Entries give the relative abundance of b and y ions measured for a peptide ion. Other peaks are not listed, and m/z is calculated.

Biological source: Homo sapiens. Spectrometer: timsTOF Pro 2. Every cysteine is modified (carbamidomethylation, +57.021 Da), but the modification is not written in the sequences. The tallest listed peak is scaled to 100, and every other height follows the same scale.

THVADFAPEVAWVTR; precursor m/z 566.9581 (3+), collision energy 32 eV
338.182/47.7 b3+
375.235/33.0 y3+
479.261/57.9 y8++
524.246/32.0 b5+
561.314/26.9 y4+
632.352/100.0 y5+
671.315/50.8 b6+
731.420/58.4 y6+
742.352/45.7 b7+
860.462/28.9 y7+
957.515/62.5 y8+
968.447/27.9 b9+

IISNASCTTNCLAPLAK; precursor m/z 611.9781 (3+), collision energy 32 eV
331.234/59.3 y3+
386.723/100.0 y7++
428.287/37.3 y4+
499.287/87.3 b5+
499.324/54.2 y5+
586.320/72.9 b6+
612.408/35.6 y6+
772.439/50.0 y7+
886.482/33.1 y8+
948.445/60.2 b9+
987.529/81.3 y9+
1222.519/35.6 b11+
1406.677/66.1 y13+

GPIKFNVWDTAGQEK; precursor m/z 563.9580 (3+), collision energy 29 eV
396.261/32.6 b4+
461.235/11.1 y4+
467.717/28.2 y8++
471.763/34.5 b8++
529.277/36.1 b9++
532.273/9.2 y5+
543.329/32.6 b5+
579.801/34.5 b10++
615.319/2.8 b11++
633.320/67.7 y6+
657.372/27.9 b6+
711.854/46.5 y12++
748.347/100.0 y7+
756.440/79.4 b7+
934.427/26.0 y8+
942.520/26.9 b8+
1057.547/12.7 b9+

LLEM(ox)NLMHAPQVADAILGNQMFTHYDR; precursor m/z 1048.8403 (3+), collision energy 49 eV
356.218/61.9 b3+
453.209/33.7 y3+
590.268/32.5 y4+
606.267/50.0 y9++
617.296/75.0 b5+
634.777/34.4 y10++
647.818/62.5 b11++
691.316/55.6 y5+
691.320/45.6 y11++
697.352/81.2 b12++
730.380/28.1 b6+
732.871/92.5 b13++
790.384/55.0 b14++
825.903/100.0 b15++
838.384/95.6 y6+
861.421/36.9 b7+
876.412/26.2 y15++
882.445/57.5 b16++
969.425/48.8 y7+
998.480/15.6 b8+
1038.502/36.3 y18++
1069.517/5.6 b9+
1088.548/63.1 b20++
1097.483/46.2 y8+
1166.570/35.0 b10+
1208.070/33.7 y21++
1211.526/12.5 y9+
1264.612/37.5 y22++
1268.548/57.5 y10+
1381.632/48.1 y11+
1393.697/27.5 b12+

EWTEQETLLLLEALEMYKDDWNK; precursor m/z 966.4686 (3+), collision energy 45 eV
316.129/51.7 b2+
447.235/32.5 y3+
546.219/78.3 b4+
671.311/98.3 y10++
674.278/60.8 b5+
677.289/31.7 y5+
771.351/60.8 y12++
803.321/18.3 b6+
805.384/64.2 y6+
827.893/45.0 y13++
884.435/55.0 y14++
940.977/74.2 y15++
968.447/49.2 y7+
997.519/18.3 y16++
1017.452/50.8 b8+
1048.043/84.2 y17++
1099.488/35.8 y8+
1112.564/80.0 y18++
1130.536/44.2 b9+
1176.593/100.0 y19++
1228.530/33.3 y9+
1241.115/65.8 y20++
1243.620/8.3 b10+
1291.638/67.5 y21++
1341.614/34.2 y10+
1541.694/21.7 y12+

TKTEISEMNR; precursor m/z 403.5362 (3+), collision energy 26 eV
289.162/41.3 y2+
395.203/47.8 b7++
420.202/55.2 y3+
460.240/58.7 b4+
549.245/100.0 y4+
573.324/45.8 b5+
636.277/66.2 y5+
660.356/21.9 b6+
749.361/35.3 y6+
789.399/28.4 b7+
878.404/30.3 y7+
979.451/21.9 y8+

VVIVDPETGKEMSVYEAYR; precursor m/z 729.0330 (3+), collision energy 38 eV
199.144/13.9 b2+
312.228/7.5 b3+
409.219/9.3 y3+
411.297/5.6 b4+
526.324/9.8 b5+
538.262/18.3 y4+
584.316/2.7 b11++
666.816/16.7 y11++
701.325/11.7 y5+
717.340/12.8 y12++
781.861/8.2 y13++
800.394/12.5 y6+
830.388/100.0 y14++
887.426/20.2 y7+
887.901/38.7 y15++
937.435/28.9 y16++
993.977/50.0 y17++
1018.466/15.9 y8+
1043.512/9.1 y18++
1147.509/6.0 y9+
1167.626/4.7 b11+
1275.604/3.7 y10+
1298.666/8.3 b12+
1332.625/5.6 y11+
1433.673/4.4 y12+

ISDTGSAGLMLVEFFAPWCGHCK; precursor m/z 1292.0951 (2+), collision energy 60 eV
444.202/50.4 y3+
474.219/47.8 b5+
632.289/100.0 b7+
661.254/61.1 y5+
689.310/94.7 b8+
802.394/36.3 b9+
847.334/43.4 y6+
933.435/75.2 b10+
944.387/65.5 y7+
1015.424/88.5 y8+
1046.519/78.8 b11+
1145.587/46.9 b12+
1162.492/45.1 y9+
1274.630/8.9 b13+
1309.561/19.5 y10+
1438.603/19.5 y11+
1537.672/48.7 y12+
1568.766/49.6 b15+
1650.756/71.7 y13+

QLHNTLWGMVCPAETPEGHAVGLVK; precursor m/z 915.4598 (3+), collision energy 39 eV
379.209/56.4 b3+
503.788/64.1 y10++
515.355/81.2 y5+
554.311/100.0 y11++
590.800/72.7 b10++
594.299/88.0 b5+
702.878/94.9 y14++
707.383/59.8 b6+
782.893/70.9 y15++
869.906/91.5 b15++
893.463/7.7 b7+
918.432/24.8 b16++
926.458/70.1 y18++
1006.568/53.9 y10+
1019.498/59.8 y19++
1081.525/41.0 b9+
1107.616/27.3 y11+
1126.564/8.5 y21++
1180.593/80.3 b10+
1236.658/17.1 y12+
1250.099/29.1 b23++
1404.748/18.8 y14+
1437.677/7.7 b12+

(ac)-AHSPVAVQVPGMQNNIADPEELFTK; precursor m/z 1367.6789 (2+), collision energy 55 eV
534.267/97.3 b5+
605.304/73.4 b6+
637.356/76.1 y5+
704.373/60.5 b7+
832.431/22.0 b8+
863.451/100.0 y7+
931.500/45.9 b9+
978.478/30.3 y8+
1049.515/19.3 y9+
1458.716/8.3 b14+

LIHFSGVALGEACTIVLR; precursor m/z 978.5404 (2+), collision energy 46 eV
364.234/100.0 b3+
387.271/49.7 y3+
511.303/38.7 b4+
598.335/28.4 b5+
601.403/48.4 y5+
655.356/26.4 b6+
754.425/78.7 b7+
761.434/54.2 y6+
825.462/66.5 b8+
832.471/64.5 y7+
938.546/41.3 b9+
961.514/7.1 y8+
1018.535/68.4 y9+
1124.610/63.9 b11+
1131.619/51.6 y10+
1202.656/21.9 y11+
1355.678/49.0 b13+
1358.746/56.2 y13+
1445.778/20.0 y14+
1456.725/6.5 b14+
1569.809/26.4 b15+